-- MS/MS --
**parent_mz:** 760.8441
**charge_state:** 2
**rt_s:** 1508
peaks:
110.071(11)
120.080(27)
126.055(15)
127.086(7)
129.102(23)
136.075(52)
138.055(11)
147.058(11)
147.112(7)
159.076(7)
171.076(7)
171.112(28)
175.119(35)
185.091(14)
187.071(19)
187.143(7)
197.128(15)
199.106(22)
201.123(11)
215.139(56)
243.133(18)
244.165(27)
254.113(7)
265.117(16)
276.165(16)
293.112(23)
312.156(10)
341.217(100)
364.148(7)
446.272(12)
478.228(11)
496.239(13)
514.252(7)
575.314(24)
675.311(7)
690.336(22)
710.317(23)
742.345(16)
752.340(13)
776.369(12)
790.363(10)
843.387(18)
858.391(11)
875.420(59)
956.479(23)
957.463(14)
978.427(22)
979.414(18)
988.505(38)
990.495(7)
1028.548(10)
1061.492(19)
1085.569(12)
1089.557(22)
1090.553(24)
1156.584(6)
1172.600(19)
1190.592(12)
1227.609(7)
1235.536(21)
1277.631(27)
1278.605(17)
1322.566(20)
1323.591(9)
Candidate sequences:
1. TPSC[+71.0371]GDIC[+71.0371]NFPPK (99%)
Modifications: propionamide on C4 and propionamide on C8 | Chemical formula: C65H101N17O21S2 | Intensity explained: 28%
Peak annotations:
m/z 120.080: Imm-F
m/z 129.102: y(1)-H2O
m/z 147.112: y(1)
m/z 171.112: a(2)
m/z 199.106: b(2)
m/z 244.165: y(2)
m/z 341.217: y(3)
m/z 710.317: y(12) 2+
m/z 752.340: prec-NH3 2+
m/z 776.369: y(6)
m/z 1061.492: y(9)
m/z 1235.536: y(10)
m/z 1322.566: y(11)

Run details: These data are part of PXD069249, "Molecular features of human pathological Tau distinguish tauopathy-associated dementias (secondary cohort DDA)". The sample was taken from Homo sapiens. Pathological Tau was isolated from post-mortem brain tissue of people with different tauopathies to find disease-specific molecular features. This subset compares progressive supranuclear palsy, corticobasal degeneration and Pick's disease in one brain region (Brodmann area 39). Conditions of this sample: material: brain tissue, Brodmann area 39; extract: sarkosyl-insoluble fraction; clinical group: progressive supranuclear palsy. Proteolytic enzyme: trypsin. Tandem mass spectra were obtained on Q Exactive HF by means of HCD fragmentation.